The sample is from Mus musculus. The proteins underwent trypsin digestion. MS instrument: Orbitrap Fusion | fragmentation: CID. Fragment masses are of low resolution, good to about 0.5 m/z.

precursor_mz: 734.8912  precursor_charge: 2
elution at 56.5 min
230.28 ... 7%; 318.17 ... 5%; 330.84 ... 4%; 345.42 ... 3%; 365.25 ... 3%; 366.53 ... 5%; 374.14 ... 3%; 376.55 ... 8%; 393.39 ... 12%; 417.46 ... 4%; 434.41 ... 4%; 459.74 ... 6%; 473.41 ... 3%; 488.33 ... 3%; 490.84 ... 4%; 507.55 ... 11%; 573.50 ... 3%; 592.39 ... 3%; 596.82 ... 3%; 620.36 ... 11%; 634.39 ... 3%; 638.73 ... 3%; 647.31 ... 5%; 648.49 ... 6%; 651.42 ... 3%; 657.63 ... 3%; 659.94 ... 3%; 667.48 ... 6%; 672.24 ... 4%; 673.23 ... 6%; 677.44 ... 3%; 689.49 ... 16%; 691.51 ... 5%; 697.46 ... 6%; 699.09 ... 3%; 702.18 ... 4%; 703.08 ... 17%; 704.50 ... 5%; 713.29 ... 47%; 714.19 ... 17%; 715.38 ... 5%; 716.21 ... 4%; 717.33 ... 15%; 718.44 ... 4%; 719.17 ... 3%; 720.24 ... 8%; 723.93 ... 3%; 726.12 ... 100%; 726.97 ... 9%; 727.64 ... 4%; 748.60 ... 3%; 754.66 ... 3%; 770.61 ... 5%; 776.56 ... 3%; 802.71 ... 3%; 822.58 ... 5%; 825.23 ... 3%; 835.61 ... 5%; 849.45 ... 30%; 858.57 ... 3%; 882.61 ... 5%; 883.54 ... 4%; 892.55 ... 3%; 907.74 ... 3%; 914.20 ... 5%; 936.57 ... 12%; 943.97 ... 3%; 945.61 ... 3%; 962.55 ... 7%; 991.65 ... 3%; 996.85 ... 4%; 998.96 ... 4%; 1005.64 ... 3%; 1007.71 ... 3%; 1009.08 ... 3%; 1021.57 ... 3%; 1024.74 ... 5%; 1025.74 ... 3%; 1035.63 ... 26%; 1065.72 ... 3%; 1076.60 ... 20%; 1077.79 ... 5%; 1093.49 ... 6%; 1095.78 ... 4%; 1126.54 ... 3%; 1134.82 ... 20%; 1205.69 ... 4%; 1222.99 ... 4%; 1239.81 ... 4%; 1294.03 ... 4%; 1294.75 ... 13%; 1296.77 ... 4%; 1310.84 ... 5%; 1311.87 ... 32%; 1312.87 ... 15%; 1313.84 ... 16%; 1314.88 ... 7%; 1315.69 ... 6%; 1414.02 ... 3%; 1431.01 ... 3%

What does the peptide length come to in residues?
A total of 10 residues.

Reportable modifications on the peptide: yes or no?
Yes, namely a TMT 6/10/11-plex tag on the N-terminus and carbamidomethylation on C9.

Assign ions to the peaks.
* 318.17 = y2-NH3
* 365.25 = a1
* 393.39 = b1
* 434.41 = y3
* 592.39 = a3
* 620.36 = b3
* 634.39 = y5
* 704.50 = b4-NH3
* 726.12 = parent-H2O²⁺
* 835.61 = b5
* 849.45 = y7
* 936.57 = b6
* 945.61 = y8-NH3
* 962.55 = y8
* 1035.63 = b7
* 1076.60 = y9
* 1077.79 = y9 iso1
* 1134.82 = b8
* 1294.75 = b9

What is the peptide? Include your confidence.
[+229.1629]-YNLTNTVVC[+57.0215]R [very high, 99%]

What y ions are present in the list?
y3, y5, y7, y8 and y9.

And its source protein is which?
Oxysterol-binding protein-related protein 11 (Osbpl11, Q8CI95), residues 626 to 635.

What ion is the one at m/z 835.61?
Peak m/z 835.61 -> b5: the first 5 residues (YNLTN), charge 1+.

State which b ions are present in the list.
b1, b3, b5, b6, b7, b8 and b9.